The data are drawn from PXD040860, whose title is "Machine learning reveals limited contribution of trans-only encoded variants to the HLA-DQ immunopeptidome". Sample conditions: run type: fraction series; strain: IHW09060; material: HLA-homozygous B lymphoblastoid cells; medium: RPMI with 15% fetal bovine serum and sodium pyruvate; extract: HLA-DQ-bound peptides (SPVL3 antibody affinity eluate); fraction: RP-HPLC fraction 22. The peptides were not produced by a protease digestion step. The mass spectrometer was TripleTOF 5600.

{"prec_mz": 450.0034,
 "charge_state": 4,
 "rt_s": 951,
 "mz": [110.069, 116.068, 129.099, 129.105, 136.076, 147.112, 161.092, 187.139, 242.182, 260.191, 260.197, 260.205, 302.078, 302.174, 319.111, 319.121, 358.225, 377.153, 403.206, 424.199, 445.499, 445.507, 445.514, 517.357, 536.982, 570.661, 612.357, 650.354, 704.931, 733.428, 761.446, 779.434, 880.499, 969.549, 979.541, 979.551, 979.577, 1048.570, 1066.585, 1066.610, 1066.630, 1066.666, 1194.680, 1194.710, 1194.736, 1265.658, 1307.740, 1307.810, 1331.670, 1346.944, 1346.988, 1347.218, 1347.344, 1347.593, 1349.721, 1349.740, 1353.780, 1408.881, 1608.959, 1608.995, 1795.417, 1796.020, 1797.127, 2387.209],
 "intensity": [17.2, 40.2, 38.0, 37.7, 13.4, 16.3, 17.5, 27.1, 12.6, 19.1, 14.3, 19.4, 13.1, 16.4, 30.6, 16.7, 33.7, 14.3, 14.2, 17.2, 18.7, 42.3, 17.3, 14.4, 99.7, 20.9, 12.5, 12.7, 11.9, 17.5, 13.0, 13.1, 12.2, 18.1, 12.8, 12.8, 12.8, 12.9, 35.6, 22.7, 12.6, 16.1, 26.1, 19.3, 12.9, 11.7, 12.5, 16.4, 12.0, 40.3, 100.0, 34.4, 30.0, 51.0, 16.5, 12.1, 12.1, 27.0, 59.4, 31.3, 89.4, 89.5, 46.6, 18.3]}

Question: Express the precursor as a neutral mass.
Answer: 1795.984 Da, the result of (m/z minus 1.00728) times 4.

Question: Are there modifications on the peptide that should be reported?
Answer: None.

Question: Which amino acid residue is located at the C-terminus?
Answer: Residue: lysine (K).

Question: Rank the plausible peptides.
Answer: STSLTIKSVFTRSELK
Match probability: 0.99

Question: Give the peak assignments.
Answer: y1-H2O 129.099, y1 147.112, a2 161.092, y2-H2O 242.182, y2 260.197, TSL internal 302.174, p-H2O⁴⁺ 445.507, y14³⁺ 536.982, y15³⁺ 570.661, y6 733.428, y13²⁺ 761.446, y7 880.499, y8 979.551, y9-H2O 1048.570, y9 1066.585, y10 1194.680, y11 1307.740, y14 1608.959

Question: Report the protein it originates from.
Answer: B-cell receptor CD22 (CD22, P20273), residues 190 to 205.